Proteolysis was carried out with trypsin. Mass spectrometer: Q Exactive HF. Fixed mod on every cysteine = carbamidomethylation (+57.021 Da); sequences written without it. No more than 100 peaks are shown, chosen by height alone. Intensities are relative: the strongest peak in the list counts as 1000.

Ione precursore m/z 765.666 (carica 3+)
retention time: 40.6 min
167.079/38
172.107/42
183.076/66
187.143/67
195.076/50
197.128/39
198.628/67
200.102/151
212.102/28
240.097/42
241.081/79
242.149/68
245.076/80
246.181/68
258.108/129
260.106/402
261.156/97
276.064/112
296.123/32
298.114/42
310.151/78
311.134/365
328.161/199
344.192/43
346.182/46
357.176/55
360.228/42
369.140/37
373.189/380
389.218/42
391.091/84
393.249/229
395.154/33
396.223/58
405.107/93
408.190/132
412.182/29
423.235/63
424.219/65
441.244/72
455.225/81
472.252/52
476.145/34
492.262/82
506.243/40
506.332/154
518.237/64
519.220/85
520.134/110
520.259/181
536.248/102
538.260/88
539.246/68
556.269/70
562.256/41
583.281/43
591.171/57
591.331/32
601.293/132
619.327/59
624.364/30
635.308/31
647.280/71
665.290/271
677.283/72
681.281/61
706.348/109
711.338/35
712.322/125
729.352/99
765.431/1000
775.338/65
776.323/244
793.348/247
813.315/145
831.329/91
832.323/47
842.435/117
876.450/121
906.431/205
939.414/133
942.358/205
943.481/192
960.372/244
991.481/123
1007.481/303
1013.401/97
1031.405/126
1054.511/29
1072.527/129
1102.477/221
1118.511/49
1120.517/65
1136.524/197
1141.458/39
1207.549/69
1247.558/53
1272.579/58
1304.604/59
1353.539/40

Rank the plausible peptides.
QAQIDCDEAQETLQEQM(ox)NK [99%]

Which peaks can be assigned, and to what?
261.156 -> y2; 408.190 -> y3; 536.248 -> y4; 665.290 -> y5; 793.348 -> y6; 906.431 -> y7; 1007.481 -> y8; 1136.524 -> y9; 200.102 -> b2; 328.161 -> b3; 441.244 -> b4; 556.269 -> b5; 831.329 -> b7; 960.372 -> b8; 1031.405 -> b9; 344.192 -> y3-CH4SO; 472.252 -> y4-CH4SO; 518.237 -> y4-H2O; 519.220 -> y4-NH3; 601.293 -> y5-CH4SO; 647.280 -> y5-H2O; 729.352 -> y6-CH4SO; 775.338 -> y6-H2O; 776.323 -> y6-NH3; 842.435 -> y7-CH4SO; 943.481 -> y8-CH4SO; 1072.527 -> y9-CH4SO; 1118.511 -> y9-H2O; 1247.558 -> y10-NH3; 183.076 -> b2-NH3; 310.151 -> b3-H2O; 311.134 -> b3-NH3; 423.235 -> b4-H2O; 424.219 -> b4-NH3; 538.260 -> b5-H2O; 539.246 -> b5-NH3; 813.315 -> b7-H2O; 942.358 -> b8-H2O; 1013.401 -> b9-H2O; 1141.458 -> b10-H2O; 172.107 -> a2; 240.097 -> QE-H2O internal; 242.149 -> QI internal; 245.076 -> DE internal; 258.108 -> QE internal; 276.064 -> DC internal; 357.176 -> QID internal; 391.091 -> DCD internal; 405.107 -> CDE internal; 476.145 -> CDEA internal; 520.134 -> DCDE internal

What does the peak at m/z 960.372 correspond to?
m/z 960.372, ion b8, the first 8 residues (QAQIDCDE), charge 1+.

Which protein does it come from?
Tropomyosin-1 (P42637), residues 52 to 70; it is shared, with other genes numbering 2.

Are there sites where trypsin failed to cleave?
Missed sites: 0.